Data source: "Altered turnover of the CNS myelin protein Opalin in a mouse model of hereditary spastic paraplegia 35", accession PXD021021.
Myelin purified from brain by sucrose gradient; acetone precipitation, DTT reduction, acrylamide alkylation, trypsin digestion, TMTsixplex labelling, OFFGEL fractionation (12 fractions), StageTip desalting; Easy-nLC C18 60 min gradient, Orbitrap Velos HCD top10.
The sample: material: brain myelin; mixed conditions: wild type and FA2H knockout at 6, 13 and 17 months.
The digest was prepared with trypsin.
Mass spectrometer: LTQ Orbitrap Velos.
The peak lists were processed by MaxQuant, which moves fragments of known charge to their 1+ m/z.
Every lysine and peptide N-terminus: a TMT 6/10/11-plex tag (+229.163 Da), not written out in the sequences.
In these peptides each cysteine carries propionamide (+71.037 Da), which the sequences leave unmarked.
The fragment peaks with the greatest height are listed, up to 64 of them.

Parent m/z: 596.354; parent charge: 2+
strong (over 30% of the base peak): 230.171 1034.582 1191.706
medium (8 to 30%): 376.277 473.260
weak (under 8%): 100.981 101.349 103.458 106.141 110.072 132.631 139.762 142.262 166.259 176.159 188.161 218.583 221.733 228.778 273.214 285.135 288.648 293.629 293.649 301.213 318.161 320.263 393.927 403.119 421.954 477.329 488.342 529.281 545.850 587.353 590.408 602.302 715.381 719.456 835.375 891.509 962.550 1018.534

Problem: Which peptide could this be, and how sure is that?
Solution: {"AGDELTK": "98%"}

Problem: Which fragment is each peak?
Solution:
| m/z | ion |
|---|---|
| 230.171 | whole tag |
| 273.214 | a1 |
| 301.213 | b1 |
| 376.277 | y1 |
| 473.260 | b3 |
| 477.329 | y2 |
| 587.353 | parent-H2O++ |
| 590.408 | y3 |
| 602.302 | b4 |
| 715.381 | b5 |
| 719.456 | y4 |
| 891.509 | y6 |
| 1191.706 | parent |

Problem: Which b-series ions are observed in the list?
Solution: b1, b3, b4 and b5.